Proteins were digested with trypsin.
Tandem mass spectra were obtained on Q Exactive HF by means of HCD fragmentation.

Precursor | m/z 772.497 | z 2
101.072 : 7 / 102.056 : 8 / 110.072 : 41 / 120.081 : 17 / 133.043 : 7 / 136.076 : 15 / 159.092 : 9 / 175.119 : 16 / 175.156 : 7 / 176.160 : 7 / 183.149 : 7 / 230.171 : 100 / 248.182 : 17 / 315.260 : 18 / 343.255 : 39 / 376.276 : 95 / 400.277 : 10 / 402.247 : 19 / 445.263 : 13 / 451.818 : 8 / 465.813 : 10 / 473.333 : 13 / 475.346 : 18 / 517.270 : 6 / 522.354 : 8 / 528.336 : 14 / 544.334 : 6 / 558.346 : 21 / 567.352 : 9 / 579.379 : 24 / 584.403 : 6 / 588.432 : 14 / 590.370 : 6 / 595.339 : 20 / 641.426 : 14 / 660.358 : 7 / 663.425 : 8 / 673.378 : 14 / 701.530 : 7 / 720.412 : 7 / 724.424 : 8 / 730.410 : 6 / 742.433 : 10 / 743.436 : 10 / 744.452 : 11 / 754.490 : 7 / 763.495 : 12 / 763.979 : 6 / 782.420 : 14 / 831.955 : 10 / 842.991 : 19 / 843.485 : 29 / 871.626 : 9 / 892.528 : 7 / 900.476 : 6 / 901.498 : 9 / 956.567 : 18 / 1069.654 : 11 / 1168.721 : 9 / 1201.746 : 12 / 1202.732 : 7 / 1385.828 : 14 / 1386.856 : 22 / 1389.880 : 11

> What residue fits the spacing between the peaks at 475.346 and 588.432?
The interval measures 113.086 and matches leucine or isoleucine (L/I), residue mass 113.084.

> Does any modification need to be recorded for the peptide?
Yes. What should be reported: a TMT 6/10/11-plex tag on the N-terminus and a TMT 6/10/11-plex tag on K11.

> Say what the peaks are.
  376.28 y1 +K(tmt)
  475.35 y2 +V
  588.43 y3 +I
  871.63 y6 +GLI
  1201.75 y10
  343.26 b1 +(tmt)-L
  400.28 b2 +G
  544.33 b4 +SG
  673.38 b5 +E
  730.41 b6 +G
  843.49 b7 +L
  956.57 b8 +I
  1069.65 b9 +I
  1168.72 b10 +V
  315.26 a1
  763.50 parent-H2O++
  763.98 parent-NH3++
  102.06 imm E
  230.17 tag ion

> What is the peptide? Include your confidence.
(tmt)-LGSGEGLIIVK(tmt)
Confidence: 0.99

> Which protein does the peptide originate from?
Rap guanine nucleotide exchange factor 4 (Rapgef4, Q9Z1C7), residues 128 to 138.

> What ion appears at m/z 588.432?
m/z 588.432 is labelled y3, which refers to the last 3 residues (IVK), charge 1+.